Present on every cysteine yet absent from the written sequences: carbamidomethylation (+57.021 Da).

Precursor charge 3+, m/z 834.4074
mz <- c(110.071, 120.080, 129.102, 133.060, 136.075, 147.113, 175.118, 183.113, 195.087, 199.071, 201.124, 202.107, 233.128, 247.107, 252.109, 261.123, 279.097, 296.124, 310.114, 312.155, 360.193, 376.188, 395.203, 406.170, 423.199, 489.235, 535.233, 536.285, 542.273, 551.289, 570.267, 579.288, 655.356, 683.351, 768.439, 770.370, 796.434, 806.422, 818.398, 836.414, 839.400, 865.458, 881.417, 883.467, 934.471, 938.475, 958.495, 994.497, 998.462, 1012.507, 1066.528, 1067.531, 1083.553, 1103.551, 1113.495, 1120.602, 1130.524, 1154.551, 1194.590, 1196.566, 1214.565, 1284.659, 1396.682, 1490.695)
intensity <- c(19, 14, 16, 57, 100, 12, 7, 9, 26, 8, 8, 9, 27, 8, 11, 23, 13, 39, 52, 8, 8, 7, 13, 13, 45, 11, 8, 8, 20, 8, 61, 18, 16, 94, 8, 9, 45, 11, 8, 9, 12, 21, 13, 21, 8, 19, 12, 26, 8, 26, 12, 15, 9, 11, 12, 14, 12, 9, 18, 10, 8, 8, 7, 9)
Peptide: GHDIFILSEPYVEVNHVQQYN
P(correct): 99%
Error: -0.8 ppm | Intensity explained: 72% | Source protein: Uncharacterized protein (CUB97_09355, A0A2M8MBF3) | Residues: 100-120 | Organism: Prevotella intermedia | Peptide ends: one end was not made by the enzyme | Residues the ladder does not order: G1-H2, P10-V12, E13-Q19
Ion assignments: imm Y 136.075, b6 683.351, b5 570.267, y1 133.060, b3 310.114, b4 423.199, b7 796.434, y2 296.124, internal PY-CO 233.128, b9 1012.507, b2 195.087, b9-H2O 994.497, internal PY 261.123, b8-H2O 865.458, b8 883.467, a5 542.273, imm H 110.071, a6 655.356, imm F 120.080, a4 395.203, y2-NH3 279.097, y3-H2O 406.170, y9 1130.524, y9-NH3 1113.495, b19(2+) 1103.551, internal EPYV 489.235, internal NH 252.109, internal LS-H2O 183.113, internal PYV 360.193, internal LS 201.124, a7 768.439, internal DIF 376.188

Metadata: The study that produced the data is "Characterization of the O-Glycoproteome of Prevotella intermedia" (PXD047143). This one is from Prevotella intermedia ATCC 25611 = DSM 20706. The sample: strain: ATCC 25611. The digest was prepared with trypsin. Instrument used: Orbitrap Fusion Lumos.